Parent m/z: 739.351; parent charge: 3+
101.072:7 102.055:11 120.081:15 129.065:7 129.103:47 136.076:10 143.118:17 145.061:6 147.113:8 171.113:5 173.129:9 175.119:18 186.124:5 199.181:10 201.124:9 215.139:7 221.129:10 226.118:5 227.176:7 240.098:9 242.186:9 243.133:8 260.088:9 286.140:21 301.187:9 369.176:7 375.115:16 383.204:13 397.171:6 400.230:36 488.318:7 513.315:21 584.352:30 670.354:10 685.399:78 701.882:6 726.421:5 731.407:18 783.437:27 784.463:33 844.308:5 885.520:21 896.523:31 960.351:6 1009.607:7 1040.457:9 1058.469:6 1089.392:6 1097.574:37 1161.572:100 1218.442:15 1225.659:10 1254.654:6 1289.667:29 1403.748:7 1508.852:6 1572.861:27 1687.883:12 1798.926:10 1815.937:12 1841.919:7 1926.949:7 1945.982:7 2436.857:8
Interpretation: SGDDPPDEFEELTVTALPQR (confident)
Modified residues: none
Calculated mass: 2215.0281 Da
Explained intensity: 36%
Backbone bonds with an ion: 14 of 19
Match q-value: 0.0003
Organism: Trypanosoma brucei
Peaks accounted for: 101.072 -> Imm-Q, 102.055 -> Imm-E, 120.081 -> Imm-F, 145.061 -> b2+, 175.119 -> y1+, 260.088 -> b3+, 375.115 -> b4+, 383.204 -> y3-NH3+, 400.230 -> y3+, 513.315 -> y4+, 584.352 -> y5+, 685.399 -> y6+, 784.463 -> y7+, 885.520 -> y8+, 960.351 -> b9+, 1089.392 -> b10+, 1218.442 -> b11+, 1403.748 -> y12+, 1841.919 -> y16+

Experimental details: organism=Trypanosoma brucei. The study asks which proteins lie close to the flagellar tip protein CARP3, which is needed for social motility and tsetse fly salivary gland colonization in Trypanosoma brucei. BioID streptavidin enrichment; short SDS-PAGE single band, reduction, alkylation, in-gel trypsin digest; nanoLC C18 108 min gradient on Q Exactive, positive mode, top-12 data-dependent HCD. Experimental condition: material: cells; time: bloodstream form. The enzyme used for digestion was trypsin. Run on Q Exactive. The software merged each recognised isotope cluster into one peak at charge 1.